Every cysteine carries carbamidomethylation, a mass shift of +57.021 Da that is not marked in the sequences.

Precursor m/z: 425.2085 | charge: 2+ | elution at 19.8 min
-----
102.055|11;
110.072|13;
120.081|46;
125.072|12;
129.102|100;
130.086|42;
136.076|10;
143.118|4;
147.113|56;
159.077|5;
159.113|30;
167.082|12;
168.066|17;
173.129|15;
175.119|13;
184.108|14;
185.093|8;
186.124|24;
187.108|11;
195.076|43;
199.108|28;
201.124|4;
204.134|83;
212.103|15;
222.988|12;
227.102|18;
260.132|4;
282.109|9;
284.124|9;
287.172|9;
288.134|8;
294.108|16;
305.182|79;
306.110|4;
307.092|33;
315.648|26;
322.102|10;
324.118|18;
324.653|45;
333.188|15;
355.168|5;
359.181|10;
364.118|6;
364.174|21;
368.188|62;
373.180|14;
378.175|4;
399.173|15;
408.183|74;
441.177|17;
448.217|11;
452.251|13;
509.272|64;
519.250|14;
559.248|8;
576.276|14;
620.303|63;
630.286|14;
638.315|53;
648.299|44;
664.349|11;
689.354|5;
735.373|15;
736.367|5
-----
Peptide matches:
1. NPEGFTGK	confident, 99%
Mods: none; Formula: C37H56N10O13; Calculated monoisotopic mass: 848.4028 Da; Neutral mass: 848.402 Da; Order not shown by the fragments: none
Annotated peaks: y1-H2O at 129.102, y2 at 204.134, y3 at 305.182, y5 at 509.272, y6-H2O at 620.303, y7^2+ at 368.188, y1 at 147.113, y6 at 638.315, imm F at 120.081, b2-NH3 at 195.076, y1-NH3 at 130.086, int(PE-CO) at 199.108, y2-H2O at 186.124, int(PE) at 227.102, b3-NH3 at 324.118, y7 at 735.373, b2 at 212.103, a2 at 184.108, y4 at 452.251, imm E at 102.055, y2-NH3 at 187.108, y7-H2O^2+ at 359.181, int(PEG) at 284.124, y3-H2O at 287.172, int(TG) at 159.077

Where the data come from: The sample originates from Homo sapiens. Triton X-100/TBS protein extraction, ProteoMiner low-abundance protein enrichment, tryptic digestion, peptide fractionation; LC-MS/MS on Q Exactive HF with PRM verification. Sample conditions: material: liver tissue; method: LC-MS/MS, Q Exactive HF. Enzyme: trypsin. The technique used to fragment the peptides was HCD.